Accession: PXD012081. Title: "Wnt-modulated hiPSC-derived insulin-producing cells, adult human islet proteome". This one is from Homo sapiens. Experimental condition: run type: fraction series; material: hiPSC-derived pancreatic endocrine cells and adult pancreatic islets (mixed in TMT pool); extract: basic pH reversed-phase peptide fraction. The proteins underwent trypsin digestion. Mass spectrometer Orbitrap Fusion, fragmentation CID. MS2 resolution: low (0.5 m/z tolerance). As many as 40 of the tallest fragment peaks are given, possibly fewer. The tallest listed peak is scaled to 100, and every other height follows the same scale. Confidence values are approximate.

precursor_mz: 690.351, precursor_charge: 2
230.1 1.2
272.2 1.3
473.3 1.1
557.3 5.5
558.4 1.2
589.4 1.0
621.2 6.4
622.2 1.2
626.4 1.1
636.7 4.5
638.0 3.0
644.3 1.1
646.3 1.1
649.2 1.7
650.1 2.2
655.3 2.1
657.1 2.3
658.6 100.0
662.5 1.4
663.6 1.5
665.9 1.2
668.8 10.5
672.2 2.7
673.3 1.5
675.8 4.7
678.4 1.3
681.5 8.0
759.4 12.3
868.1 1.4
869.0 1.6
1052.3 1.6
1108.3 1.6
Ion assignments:
621.2 y4
759.4 b5
681.5 prec-H2O(2+)
622.2 y4+i
Peptide: (+229.16)-ATNQDWM(+15.99)LR
Match probability: 0.90
Modified residues: a TMT 6/10/11-plex tag on the N-terminus and oxidation on M7
Elemental formula: C56[13C]4H95N16[15N]O18S
Calculated mass: 1378.6866 Da
Intensity explained: 15%
Backbone bonds with an ion: 1 of 8
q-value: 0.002